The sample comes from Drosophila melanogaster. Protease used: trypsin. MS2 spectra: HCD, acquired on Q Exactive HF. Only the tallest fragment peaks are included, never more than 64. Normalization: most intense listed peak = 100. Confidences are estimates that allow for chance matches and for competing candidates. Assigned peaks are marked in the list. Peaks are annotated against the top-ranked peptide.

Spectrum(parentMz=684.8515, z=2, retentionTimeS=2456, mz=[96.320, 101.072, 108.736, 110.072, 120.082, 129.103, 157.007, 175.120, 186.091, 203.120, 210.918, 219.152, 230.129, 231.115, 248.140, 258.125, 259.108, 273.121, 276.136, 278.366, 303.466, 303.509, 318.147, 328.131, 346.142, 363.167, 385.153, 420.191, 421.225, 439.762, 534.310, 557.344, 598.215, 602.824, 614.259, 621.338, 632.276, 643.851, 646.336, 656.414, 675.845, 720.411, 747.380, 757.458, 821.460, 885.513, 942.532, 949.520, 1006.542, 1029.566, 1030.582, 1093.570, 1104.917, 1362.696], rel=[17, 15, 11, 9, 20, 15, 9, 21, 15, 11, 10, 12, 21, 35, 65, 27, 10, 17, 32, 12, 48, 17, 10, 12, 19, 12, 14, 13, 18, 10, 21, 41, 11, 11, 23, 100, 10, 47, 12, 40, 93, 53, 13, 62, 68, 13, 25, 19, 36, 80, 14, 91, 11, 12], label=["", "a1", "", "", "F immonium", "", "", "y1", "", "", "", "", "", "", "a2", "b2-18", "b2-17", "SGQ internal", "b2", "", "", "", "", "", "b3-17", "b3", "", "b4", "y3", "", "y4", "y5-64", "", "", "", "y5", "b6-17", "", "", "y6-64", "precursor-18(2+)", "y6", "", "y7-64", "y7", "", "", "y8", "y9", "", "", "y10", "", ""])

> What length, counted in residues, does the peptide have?
Residues: 12.

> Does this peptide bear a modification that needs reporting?
Affirmative: oxidation on M10.

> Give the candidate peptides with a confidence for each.
QFSGQTVSIM[Oxidation]VR
Conf.: confident
Could also be: none close